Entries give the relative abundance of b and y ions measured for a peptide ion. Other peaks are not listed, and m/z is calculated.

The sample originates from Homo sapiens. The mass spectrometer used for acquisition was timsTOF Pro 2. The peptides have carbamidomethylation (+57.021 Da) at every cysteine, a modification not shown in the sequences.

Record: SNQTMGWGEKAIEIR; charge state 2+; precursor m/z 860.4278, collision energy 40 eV
288.203   16 [y2]
431.188   100 [b4]
601.367   28 [y5]
729.462   16 [y6]
862.351   18 [b8]
915.526   38 [y8]
1101.605   20 [y9]
1158.627   41 [y10]
1289.667   51 [y11]

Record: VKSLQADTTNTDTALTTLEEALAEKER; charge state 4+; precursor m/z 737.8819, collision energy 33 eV
428.287   32 [b4]
432.257   11 [y3]
472.756   11 [b9^2]
473.254   51 [y8^2]
529.777   11 [b10^2]
537.775   31 [y9^2]
556.345   10 [b5]
561.299   40 [y4]
594.317   27 [y10^2]
632.336   11 [y5]
637.815   22 [b12^2]
644.841   90 [y11^2]
688.339   67 [b13^2]
695.365   51 [y12^2]
723.857   52 [b14^2]
742.409   14 [b7]
751.907   100 [y13^2]
787.425   31 [y14^2]
816.457   10 [y7]
837.949   65 [y15^2]
843.457   11 [b8]
895.463   78 [y16^2]
937.989   44 [b18^2]
944.505   12 [b9]
945.500   23 [y8]
945.986   76 [y17^2]
1002.510   23 [b19^2]
1003.008   28 [y18^2]
1053.532   53 [y19^2]
1058.548   22 [b10]
1074.543   46 [y9]
1104.056   23 [y20^2]
1161.569   33 [y21^2]
1187.627   18 [y10]
1288.674   36 [y11]
1389.722   36 [y12]

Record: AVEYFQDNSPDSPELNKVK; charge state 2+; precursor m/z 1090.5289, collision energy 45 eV
601.403   83 [y5]
853.373   83 [b7]
914.531   61 [y8]
1054.448   29 [b9]
1353.559   100 [b12]
1570.771   24 [y14]

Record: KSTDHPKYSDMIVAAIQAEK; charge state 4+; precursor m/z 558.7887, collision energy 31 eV
347.193   42 [y3]
432.209   68 [b4]
475.251   93 [y4]
522.759   54 [b9^2]
569.268   100 [b5]
588.335   95 [y5]
645.793   15 [b11^2]
659.372   53 [y6]
702.335   55 [b12^2]
730.409   27 [y7]
794.416   26 [b7]
829.478   13 [y8]
879.448   13 [b16^2]
1159.538   18 [b10]
1290.578   16 [b11]

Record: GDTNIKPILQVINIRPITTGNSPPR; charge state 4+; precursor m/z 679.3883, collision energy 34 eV
369.224   64 [y3]
456.257   14 [y4]
501.230   37 [b5]
570.299   52 [y5]
598.331   64 [y11^2]
627.321   63 [y6]
711.894   37 [y13^2]
768.436   33 [y14^2]
817.970   48 [y15^2]
839.462   14 [b8]
938.542   37 [y17^2]
952.546   59 [b9]
1039.553   29 [y10]
1043.610   100 [y19^2]
1080.605   49 [b10]
1179.673   36 [b11]

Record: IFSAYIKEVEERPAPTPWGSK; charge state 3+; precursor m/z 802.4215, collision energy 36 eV
261.160   59 [b2]
348.192   49 [b3]
574.298   47 [y5]
582.292   25 [b5]
613.320   33 [y11^2]
733.388   41 [b12^2]
791.897   50 [y14^2]
855.944   39 [y15^2]
912.486   20 [y16^2]
952.514   25 [b8]
994.018   100 [y17^2]
1029.536   31 [y18^2]
1073.052   50 [y19^2]
1086.560   10 [b19^2]
1146.587   24 [y20^2]
1180.625   23 [b10]
1225.632   20 [y11]
1354.675   27 [y12]

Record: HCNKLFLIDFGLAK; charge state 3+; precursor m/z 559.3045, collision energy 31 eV
298.097   100 [b2]
382.221   69 [y7^2]
412.140   15 [b3]
457.239   46 [b7^2]
535.324   46 [y5]
540.235   94 [b4]
650.351   87 [y6]
653.319   76 [b5]
763.435   15 [y7]
876.519   37 [y8]
1023.587   66 [y9]

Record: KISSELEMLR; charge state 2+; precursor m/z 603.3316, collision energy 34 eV
419.243   34 [y3]
548.286   18 [y4]
658.377   28 [b6]
661.370   39 [y5]
787.420   38 [b7]
790.413   34 [y6]
877.445   8 [y7]
918.460   35 [b8]
964.477   100 [y8]
1077.561   46 [y9]

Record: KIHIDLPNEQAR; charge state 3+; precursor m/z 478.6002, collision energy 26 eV
304.182   32 [b5^2]
357.680   29 [y6^2]
360.724   100 [b6^2]
374.215   45 [y3]
409.250   36 [b7^2]
466.272   86 [b8^2]
492.329   17 [b4]
503.257   43 [y4]
607.356   49 [b5]
617.300   97 [y5]
714.353   66 [y6]
720.440   29 [b6]
827.437   58 [y7]
942.464   17 [y8]

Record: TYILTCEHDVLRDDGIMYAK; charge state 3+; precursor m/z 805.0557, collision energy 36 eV
265.118   60 [b2]
378.202   100 [b3]
381.213   62 [y3]
491.286   22 [b4]
512.254   11 [y4]
567.250   22 [b9^2]
640.837   25 [y11^2]
673.326   16 [b11^2]
682.359   11 [y6]
698.350   11 [y12^2]
797.386   11 [y7]
831.401   46 [y14^2]
866.404   62 [b14^2]
881.407   21 [b7]
911.417   52 [y15^2]
912.413   77 [y8]
951.457   73 [b16^2]
961.940   79 [y16^2]
1018.466   33 [b8]
1018.482   65 [y17^2]
1075.024   22 [y18^2]
1098.509   32 [b18^2]
1133.493   47 [b9]
1156.556   21 [y19^2]

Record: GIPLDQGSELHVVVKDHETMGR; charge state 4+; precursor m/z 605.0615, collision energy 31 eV
365.669   70 [y6^2]
423.182   48 [y7^2]
586.298   100 [y10^2]
635.832   68 [y11^2]
704.362   39 [y12^2]
730.330   74 [y6]
845.357   71 [y7]
1018.995   50 [y18^2]
1072.520   17 [y9]
1093.549   76 [b20^2]
1171.589   89 [y10]
1270.657   39 [y11]